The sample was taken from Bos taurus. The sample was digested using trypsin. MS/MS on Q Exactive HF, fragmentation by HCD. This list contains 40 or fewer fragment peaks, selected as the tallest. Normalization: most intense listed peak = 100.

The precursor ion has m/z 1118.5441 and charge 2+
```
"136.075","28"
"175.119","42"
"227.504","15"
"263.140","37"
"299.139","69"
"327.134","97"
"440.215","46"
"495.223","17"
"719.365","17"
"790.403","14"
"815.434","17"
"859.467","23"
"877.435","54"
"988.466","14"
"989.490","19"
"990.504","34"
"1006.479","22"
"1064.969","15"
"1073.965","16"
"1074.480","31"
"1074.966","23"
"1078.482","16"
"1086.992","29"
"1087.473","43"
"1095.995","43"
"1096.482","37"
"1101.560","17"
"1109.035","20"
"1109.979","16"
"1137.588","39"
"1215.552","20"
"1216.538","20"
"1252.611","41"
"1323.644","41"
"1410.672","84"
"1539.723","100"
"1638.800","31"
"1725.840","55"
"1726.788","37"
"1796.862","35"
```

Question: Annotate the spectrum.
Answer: [(719.365, "y6"), (790.403, "y7 +A"), (877.435, "y8 +S"), (990.504, "y9 +I"), (1137.588, "y10 +F"), (1252.611, "y11 +D"), (1323.644, "y12 +A"), (1410.672, "y13 +S"), (1539.723, "y14 +E"), (1638.800, "y15 +V"), (1725.840, "y16 +S"), (1796.862, "y17 +A"), (327.134, "b2 +YY"), (440.215, "b3 +L"), (299.139, "a2"), (136.075, "immonium Y")]

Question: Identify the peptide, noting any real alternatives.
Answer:
  YYLASVESADFISAAEESRK: 99%

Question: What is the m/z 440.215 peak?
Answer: The m/z 440.215 peak is b3, meaning the first 3 residues (YYL), charge 1+.

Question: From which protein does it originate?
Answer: Serpin domain-containing protein (LOC519132, E1B8B5), residues 126 to 145.